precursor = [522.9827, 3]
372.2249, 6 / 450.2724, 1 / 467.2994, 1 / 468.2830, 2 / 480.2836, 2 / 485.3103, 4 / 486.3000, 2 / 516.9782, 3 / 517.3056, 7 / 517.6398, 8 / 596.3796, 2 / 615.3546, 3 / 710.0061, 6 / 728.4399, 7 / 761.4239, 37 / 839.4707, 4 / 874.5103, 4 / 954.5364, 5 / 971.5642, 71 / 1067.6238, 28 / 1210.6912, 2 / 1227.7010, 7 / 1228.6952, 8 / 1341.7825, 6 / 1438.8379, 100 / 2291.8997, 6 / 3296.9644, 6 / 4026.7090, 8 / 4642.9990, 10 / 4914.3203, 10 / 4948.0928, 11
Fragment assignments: 372.2249 -> y4+; 485.3103 -> y5+ +I; 761.4239 -> y7+ +FE; 874.5103 -> y8+ +I; 971.5642 -> y9+ +P; 1228.6952 -> y11+ +EK; 1341.7825 -> y12+ +I; 1438.8379 -> y13+ +P; 480.2836 -> y13+++; 468.2830 -> b4+; 596.3796 -> b5+ +K; 954.5364 -> y9-NH3+; 1210.6912 -> y11-H2O+; 450.2724 -> b4-H2O+; 516.9782 -> precursor-H2O+++; 517.3056 -> precursor-NH3+++; 517.6398 -> precursor-NH3+++ isotope
Ranking:
  KPIEKPIFEIPAGK, firm, 99%
Modified residues: none; Elemental formula: C75H123N17O19; Calculated mass: 1565.9181 Da; Protein: Hydrolase, NUDIX family (nudF, Q18B82); Protein positions: 64-77; Precursor neutral mass: 1565.926 Da

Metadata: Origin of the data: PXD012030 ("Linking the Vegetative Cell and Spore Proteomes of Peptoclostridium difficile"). Sample: Clostridioides difficile 630. Conditions of this sample: strain: 630; method: 15N metabolic labelling; ZIC-HILIC fractionation; nanoLC FT-ICR MS/MS. The proteins underwent trypsin digestion.